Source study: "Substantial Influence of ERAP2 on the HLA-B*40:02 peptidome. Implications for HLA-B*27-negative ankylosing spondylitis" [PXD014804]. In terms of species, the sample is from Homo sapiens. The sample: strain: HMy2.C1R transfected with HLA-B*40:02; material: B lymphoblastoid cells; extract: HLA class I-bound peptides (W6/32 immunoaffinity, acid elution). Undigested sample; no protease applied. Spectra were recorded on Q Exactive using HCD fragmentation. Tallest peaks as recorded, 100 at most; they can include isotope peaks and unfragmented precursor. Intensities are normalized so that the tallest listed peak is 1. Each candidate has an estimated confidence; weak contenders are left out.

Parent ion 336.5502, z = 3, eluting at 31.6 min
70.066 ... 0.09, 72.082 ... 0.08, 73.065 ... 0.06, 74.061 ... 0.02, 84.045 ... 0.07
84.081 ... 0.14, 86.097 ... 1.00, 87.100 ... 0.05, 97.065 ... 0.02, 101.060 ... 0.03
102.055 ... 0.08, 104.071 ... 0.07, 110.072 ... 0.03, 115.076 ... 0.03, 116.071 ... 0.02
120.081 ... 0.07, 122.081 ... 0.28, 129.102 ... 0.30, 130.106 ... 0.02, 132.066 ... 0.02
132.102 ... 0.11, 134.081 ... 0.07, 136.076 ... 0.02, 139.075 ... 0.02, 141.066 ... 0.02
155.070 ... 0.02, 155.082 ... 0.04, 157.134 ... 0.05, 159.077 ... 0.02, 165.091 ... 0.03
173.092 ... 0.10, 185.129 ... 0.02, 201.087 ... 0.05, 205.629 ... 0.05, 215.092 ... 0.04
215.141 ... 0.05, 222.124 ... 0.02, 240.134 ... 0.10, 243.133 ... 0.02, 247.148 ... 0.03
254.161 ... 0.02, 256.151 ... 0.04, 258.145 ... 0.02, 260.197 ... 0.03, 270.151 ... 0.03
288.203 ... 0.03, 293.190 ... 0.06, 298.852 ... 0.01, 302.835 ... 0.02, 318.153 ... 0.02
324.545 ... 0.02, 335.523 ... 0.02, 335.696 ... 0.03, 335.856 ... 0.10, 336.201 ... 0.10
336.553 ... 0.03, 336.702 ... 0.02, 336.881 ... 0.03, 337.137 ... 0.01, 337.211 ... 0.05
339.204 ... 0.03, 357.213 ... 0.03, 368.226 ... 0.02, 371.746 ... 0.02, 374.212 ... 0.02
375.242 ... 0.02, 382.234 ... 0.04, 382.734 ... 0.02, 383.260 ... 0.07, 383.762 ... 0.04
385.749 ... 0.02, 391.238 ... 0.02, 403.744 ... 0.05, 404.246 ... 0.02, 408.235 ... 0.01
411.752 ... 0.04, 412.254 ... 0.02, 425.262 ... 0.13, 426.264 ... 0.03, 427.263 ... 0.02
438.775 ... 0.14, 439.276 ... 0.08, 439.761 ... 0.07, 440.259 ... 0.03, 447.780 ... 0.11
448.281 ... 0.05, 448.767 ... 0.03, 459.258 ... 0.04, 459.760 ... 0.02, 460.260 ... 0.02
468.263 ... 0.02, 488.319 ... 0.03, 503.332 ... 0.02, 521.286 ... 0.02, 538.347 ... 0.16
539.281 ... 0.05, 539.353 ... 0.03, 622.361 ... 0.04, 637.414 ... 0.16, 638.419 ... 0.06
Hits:
- IEKVIHRL (confidence 99%)
Modified residues: none
Calculated mass: 1006.6287 Da
Share of listed intensity explained: 51%
From protein: DNA replication licensing factor MCM6 (MCM6, Q14566)
Residues: 773-780
Observed mass: 1006.629 Da
Ions assigned: y1 at 132.10; y2 at 288.20; y3 at 425.26; y4 at 538.35; y5 at 637.41; y6(2+) at 383.26; y7(2+) at 447.78; b2 at 243.13; b7(2+) at 438.78; y3-NH3 at 408.24; a2 at 215.14; prec(3+) at 336.55; internal EK-H2O at 240.13; internal EK at 258.15; internal EKV-H2O at 339.20; internal EKV at 357.21; imm(V) at 72.08; imm(E-H2O) at 84.05; imm(K-NH3) at 84.08; imm(L/I) at 86.10; imm(E) at 102.06; imm(H) at 110.07; imm(L/I)+i at 87.10; y6(2+)+i at 383.76; y3+i at 426.26; b7(2+)+i at 439.28; y7(2+)+i at 448.28; y4+i at 539.35; y5+i at 638.42